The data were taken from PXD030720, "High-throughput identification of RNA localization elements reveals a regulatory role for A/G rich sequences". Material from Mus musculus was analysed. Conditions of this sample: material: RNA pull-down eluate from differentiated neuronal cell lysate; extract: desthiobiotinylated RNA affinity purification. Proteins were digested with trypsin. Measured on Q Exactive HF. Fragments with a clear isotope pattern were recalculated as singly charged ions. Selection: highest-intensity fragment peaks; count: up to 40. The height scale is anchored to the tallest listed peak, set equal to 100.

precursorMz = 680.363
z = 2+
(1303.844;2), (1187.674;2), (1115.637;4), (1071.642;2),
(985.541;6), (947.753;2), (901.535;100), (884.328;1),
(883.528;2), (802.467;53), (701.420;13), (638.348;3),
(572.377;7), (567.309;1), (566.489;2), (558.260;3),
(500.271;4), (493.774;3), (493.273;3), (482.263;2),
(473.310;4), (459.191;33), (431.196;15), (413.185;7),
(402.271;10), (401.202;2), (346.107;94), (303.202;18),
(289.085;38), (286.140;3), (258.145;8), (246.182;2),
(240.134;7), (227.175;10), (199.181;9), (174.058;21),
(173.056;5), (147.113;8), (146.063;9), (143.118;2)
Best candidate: [+42.0106]-MDGIVTEVAVGVK 99%
PTMs: acetylation on the N-terminus
Elemental formula: C59H102N14O20S
Monoisotopic mass: 1358.7116 Da
Backbone bonds with an ion: 12 of 12
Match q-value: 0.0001
From protein: Polypyrimidine tract-binding protein 2 (Ptbp2, Q91Z31)
Protein positions: 1-13
Neutral mass: 1358.711 Da
Residues whose order the peaks leave open: none
What each peak is: y1 +K = 147.113, y2 +V = 246.182, y3 +G = 303.202, y4 +V = 402.271, y5 +A = 473.310, y6 +V = 572.377, y7 +E = 701.420, y8 +T = 802.467, y9 +V = 901.535, y11 +GI = 1071.642, b1 +[+42.0106]-M = 174.058, b2 +D = 289.085, b3 +G = 346.107, b4 +I = 459.191, b5 +V = 558.260, y9-H2O = 883.528, a1 = 146.063, a4 = 431.196, int DG = 173.056, int DGI = 286.140, int TEVA = 401.202